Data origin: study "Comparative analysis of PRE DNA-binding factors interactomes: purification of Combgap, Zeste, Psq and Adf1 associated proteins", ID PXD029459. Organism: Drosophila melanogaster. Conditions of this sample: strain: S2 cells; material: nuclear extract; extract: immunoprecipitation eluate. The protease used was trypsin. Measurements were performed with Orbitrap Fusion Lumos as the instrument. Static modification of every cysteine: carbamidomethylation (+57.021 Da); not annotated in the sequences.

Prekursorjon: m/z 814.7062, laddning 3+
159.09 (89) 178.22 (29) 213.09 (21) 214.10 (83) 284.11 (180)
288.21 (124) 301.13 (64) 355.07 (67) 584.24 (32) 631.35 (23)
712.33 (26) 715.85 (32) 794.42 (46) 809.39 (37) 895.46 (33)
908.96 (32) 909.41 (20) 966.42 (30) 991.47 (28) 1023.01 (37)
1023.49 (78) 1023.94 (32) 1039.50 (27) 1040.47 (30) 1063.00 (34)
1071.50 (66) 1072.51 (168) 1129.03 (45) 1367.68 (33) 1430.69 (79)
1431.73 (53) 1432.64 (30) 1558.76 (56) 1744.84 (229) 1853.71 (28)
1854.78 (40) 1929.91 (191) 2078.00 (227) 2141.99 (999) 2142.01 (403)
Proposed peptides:
1. WNPDNAGEKPYM(+15.99)QTYEVDLR 0.99
PTMs: oxidation on M12; Formula: C107H156N28O36S; Intensity explained: 66%; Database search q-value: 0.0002; Organism: Drosophila melanogaster; Order taken from the database: W1-N2, P3-D4, N5-A6, G7-E8, P10-M12, E16-D18, L19-R20
Peak identities:
ion	m/z
y_18	2141.99
y_14	1744.84
y_18-CH4SO	2078.00
y_16	1929.91
b_2-NH3	284.11
y_2	288.21
immonium W	159.09
y_11	1430.69
y_8	1023.49
y_18²⁺	1071.50
b_2	301.13
y_12	1558.76
y_6	794.42
y_18-NH3²⁺	1063.00
y_7	895.46
y_11²⁺	715.85
y_18-CH4SO²⁺	1039.50
y_5	631.35